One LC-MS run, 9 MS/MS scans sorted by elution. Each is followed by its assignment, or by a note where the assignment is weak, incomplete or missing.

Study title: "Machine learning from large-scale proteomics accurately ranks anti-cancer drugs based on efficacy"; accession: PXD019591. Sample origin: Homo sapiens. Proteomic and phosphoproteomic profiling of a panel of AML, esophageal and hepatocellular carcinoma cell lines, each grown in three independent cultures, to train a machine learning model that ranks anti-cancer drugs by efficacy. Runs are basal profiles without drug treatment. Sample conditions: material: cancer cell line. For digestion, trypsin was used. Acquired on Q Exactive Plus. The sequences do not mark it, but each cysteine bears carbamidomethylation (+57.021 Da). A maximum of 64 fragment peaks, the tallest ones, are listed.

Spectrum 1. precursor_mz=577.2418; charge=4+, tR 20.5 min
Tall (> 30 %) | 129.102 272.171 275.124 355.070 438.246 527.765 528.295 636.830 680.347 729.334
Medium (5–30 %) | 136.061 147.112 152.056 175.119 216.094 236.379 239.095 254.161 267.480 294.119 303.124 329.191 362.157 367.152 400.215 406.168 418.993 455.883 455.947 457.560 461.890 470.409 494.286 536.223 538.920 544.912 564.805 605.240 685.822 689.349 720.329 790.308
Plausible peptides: {"HHSSSSQSGSSIQRHS(ph)PS(ph)PR": 0.60, "HHSS(ph)SSQSGSSIQRHSPS(ph)PR": 0.05, "HHSSSS(ph)QSGSSIQRHSPS(ph)PR": 0.05}
The doubt is over which residue is modified.
Matched peaks, assuming the first: 175.12 y1, 216.09 b4-H2O++, 254.16 y2-H2O, 272.17 y2, 275.12 b2, 303.12 b6-H2O++, 362.16 b3, 367.15 b7-H2O++, 438.25 y4-H3PO4, 536.22 b5, 605.24 b6-H2O, 685.82 y12-H3PO4++, 729.33 y13-H3PO4++

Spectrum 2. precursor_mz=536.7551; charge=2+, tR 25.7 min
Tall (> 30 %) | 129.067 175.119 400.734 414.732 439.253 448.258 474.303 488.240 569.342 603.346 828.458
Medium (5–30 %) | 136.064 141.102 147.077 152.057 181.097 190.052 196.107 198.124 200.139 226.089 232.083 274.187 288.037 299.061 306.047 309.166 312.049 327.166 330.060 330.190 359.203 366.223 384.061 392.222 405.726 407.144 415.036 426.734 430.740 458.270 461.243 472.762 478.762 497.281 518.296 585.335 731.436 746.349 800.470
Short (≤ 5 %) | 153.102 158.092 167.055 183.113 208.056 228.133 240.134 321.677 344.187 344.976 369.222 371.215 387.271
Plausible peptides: {"SSS(ph)KESLVR": 0.90, "S(ph)SSKESLVR": 0.05}
The doubt is over which residue is modified.
Modifications: phosphorylation on S3
From protein: Golgin subfamily A member 4 (GOLGA4, Q13439)
Protein positions: 87-95
Matched peaks, assuming the first: 147.08 a2, 158.09 y1-NH3, 175.12 y1, 274.19 y2, 366.22 y6++, 387.27 y3, 400.73 y7-H3PO4++, 474.30 y4, 585.34 y5-H2O, 603.35 y5, 731.44 y6

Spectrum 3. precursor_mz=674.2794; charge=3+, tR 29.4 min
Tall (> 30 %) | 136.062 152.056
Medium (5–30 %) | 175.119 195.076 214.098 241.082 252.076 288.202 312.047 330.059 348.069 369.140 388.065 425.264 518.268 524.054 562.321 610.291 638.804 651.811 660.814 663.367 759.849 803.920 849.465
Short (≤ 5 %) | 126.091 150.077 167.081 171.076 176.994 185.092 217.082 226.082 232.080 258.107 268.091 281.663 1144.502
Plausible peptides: {"EEQTDTS(ph)DGESVTHHIR": 0.95}
Modifications: phosphorylation on S7
From protein: Guanine nucleotide-binding protein-like 1 (GNL1, P36915)
Protein positions: 45-61
Matched peaks: 175.12 y1, 241.08 b2-H2O, 281.66 y4++, 288.20 y2, 369.14 b3-H2O, 425.26 y3, 518.27 y9++, 562.32 y4, 610.29 y11-H3PO4++, 660.81 y12-H3PO4++, 663.37 y5, 849.47 y7

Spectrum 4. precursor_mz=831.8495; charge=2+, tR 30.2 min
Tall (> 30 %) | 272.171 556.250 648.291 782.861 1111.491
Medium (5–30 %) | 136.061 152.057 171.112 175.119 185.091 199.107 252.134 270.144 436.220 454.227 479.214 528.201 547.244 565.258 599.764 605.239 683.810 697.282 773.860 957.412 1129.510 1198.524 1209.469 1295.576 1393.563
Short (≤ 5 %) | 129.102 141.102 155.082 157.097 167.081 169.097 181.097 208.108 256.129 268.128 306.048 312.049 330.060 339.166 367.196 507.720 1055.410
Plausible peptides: {"TPAPSPGPGSCGSAS(ph)PR": 0.90, "TPAPSPGPGSCGS(ph)ASPR": 0.05}
The doubt is over which residue is modified.
Modifications: phosphorylation on S15
From protein: D site-binding protein (DBP, Q10586)
Protein positions: 147-163
Matched peaks, assuming the first: 141.10 int PA-CO, 155.08 int PG, 157.10 int PS-CO, 167.08 int PS-H2O, 169.10 int PA, 171.11 a2, 175.12 y1, 181.10 b2-H2O, 185.09 int PS, 199.11 b2, 252.13 b3-H2O, 256.13 int APS, 270.14 b3, 272.17 y2, 339.17 int PSPG, 367.20 b4, 436.22 b5-H2O, 454.23 b5, 479.21 y10-H3PO4++, 507.72 y11-H3PO4++, 528.20 y10++, 556.25 y12-H3PO4++, 599.76 y13-H3PO4++, 605.24 y12++, 648.29 y14-H3PO4++, 683.81 y15-H3PO4++, 697.28 y14++, 782.86 prec-H3PO4++, 957.41 y10-H3PO4, 1111.49 y12-H3PO4, 1198.52 y13-H3PO4, 1209.47 y12, 1295.58 y14-H3PO4, 1393.56 y14

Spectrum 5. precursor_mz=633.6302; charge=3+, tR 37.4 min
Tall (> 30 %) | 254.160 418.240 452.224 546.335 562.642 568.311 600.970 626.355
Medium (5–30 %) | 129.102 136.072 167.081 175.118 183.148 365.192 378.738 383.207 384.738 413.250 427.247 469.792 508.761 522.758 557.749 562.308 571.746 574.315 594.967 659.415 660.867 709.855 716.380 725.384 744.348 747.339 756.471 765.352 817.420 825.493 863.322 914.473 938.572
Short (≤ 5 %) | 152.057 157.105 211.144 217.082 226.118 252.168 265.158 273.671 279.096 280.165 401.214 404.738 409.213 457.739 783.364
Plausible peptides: {"RPES(ph)PSEIS(ph)PIKGSVR": 0.99}
Modifications: phosphorylation on S4 and phosphorylation on S9
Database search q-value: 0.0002
From protein: Wings apart-like protein homolog (WAPL, Q7Z5K2)
Protein positions: 218-233
Matched peaks: 175.12 y1, 183.15 int PI-CO, 211.14 int PI, 217.08 int SE, 254.16 b2, 265.16 y5-NH3++, 273.67 y5++, 365.19 b3-H2O, 378.74 y7++, 383.21 b3, 401.21 y4-NH3, 413.25 y8-H3PO4++, 418.24 y4, 452.22 b4-H3PO4, 469.79 y9-H3PO4++, 546.34 y5, 571.75 b10-H3PO4++, 600.97 prec-H3PO4+++, 626.36 y12-H3PO4++, 659.42 y6, 709.86 y13-H3PO4++, 756.47 y7, 765.35 b7-H3PO4, 825.49 y8-H3PO4, 863.32 b7, 938.57 y9-H3PO4

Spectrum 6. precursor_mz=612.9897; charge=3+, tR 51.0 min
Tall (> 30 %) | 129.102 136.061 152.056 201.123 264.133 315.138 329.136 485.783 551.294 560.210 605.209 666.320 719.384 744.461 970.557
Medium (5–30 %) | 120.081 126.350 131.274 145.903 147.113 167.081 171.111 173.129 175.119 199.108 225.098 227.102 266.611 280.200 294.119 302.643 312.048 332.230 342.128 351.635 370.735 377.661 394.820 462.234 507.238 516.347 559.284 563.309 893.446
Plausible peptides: {"TPS(ph)PPPPIPEDIALGKK": 0.80, "T(ph)PSPPPPIPEDIALGKK": 0.15}
The doubt is over which residue is modified.
From protein: Zinc finger CCCH domain-containing protein 13 (ZC3H13, Q5T200)
Protein positions: 263-279
Matched peaks, assuming the first: 129.10 y1-H2O, 147.11 y1, 171.11 a2, 199.11 b2, 332.23 y3, 342.13 int PED, 462.23 b5-H3PO4, 485.78 y9++, 516.35 y5, 559.28 b6-H3PO4, 560.21 b5, 744.46 y7, 970.56 y9

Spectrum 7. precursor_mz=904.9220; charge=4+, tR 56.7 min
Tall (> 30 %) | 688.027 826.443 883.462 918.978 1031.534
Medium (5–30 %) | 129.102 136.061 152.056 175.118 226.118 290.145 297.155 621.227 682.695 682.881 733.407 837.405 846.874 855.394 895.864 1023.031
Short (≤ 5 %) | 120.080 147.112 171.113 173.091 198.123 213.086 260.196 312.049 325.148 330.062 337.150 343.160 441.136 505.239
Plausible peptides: {"TAST(ph)PT(ph)PPQTGGGLEPQANGETPQVAVIVRPDDR": 0.40, "TAS(ph)TPT(ph)PPQTGGGLEPQANGETPQVAVIVRPDDR": 0.35, "TAST(ph)PTPPQT(ph)GGGLEPQANGETPQVAVIVRPDDR": 0.05}
The doubt is over which residue is modified.
From protein: Eukaryotic translation initiation factor 4 gamma 1 (EIF4G1, Q04637)
Protein positions: 202-235
Matched peaks, assuming the first: 171.11 int GL, 173.09 b2, 175.12 y1, 198.12 int PQ-CO, 213.09 int PD, 226.12 int PQ, 290.15 y2, 297.16 int PQA, 343.16 b4-H3PO4, 441.14 b4, 621.23 b6-H3PO4, 682.88 y12++, 688.03 y19+++, 733.41 y13++, 826.44 y15++, 883.46 y16++, 918.98 y17++, 1031.53 y19++

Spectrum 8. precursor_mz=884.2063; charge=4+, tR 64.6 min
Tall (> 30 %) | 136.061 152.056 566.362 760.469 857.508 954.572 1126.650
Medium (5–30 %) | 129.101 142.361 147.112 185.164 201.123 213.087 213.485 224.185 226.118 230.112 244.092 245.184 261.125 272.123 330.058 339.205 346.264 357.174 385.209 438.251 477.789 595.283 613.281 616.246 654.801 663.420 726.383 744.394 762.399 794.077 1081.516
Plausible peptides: {"IM(ox)TTLSVLLGVDLGSM(ox)DEEEEIATPPPPPPPKK": 0.90}
Modifications: oxidation on M2 and oxidation on M16
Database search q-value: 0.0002
From protein: Stress-induced-phosphoprotein 1 (STIP1, P31948)
Protein positions: 175-207
Matched peaks: 129.10 y1-H2O, 147.11 y1, 201.12 int LS, 261.13 b2, 272.12 int GVD, 477.79 y9++, 566.36 y5, 663.42 y6, 744.39 b7-H2O, 760.47 y7, 762.40 b7, 857.51 y8, 954.57 y9, 1081.52 y20++, 1126.65 y11

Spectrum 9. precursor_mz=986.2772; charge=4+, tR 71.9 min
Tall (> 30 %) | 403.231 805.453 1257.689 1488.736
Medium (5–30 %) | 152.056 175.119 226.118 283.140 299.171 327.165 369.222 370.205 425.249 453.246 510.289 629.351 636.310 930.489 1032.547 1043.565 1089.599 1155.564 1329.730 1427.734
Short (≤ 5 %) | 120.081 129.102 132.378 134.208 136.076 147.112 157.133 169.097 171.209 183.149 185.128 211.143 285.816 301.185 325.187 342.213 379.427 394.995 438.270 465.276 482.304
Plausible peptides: {"KPGILGDS(ph)PLGALQPGAQPANPLLGELPAGGGLPPELPPR": 0.60}
Matched peaks: 157.13 int AL-CO, 169.10 int PA, 175.12 y1, 183.15 int PL-CO, 185.13 int AL, 211.14 int PL, 226.12 int QP, 283.14 int QPG, 325.19 int NPL, 369.22 y3, 370.21 int GALQ, 403.23 y7++, 438.27 int NPLL, 453.25 int PAGGGL, 465.28 y4-NH3, 482.30 y4, 510.29 int PLLGE, 629.35 y13++, 805.45 y7, 1089.60 y11, 1257.69 y13, 1329.73 b14-H3PO4, 1427.73 b14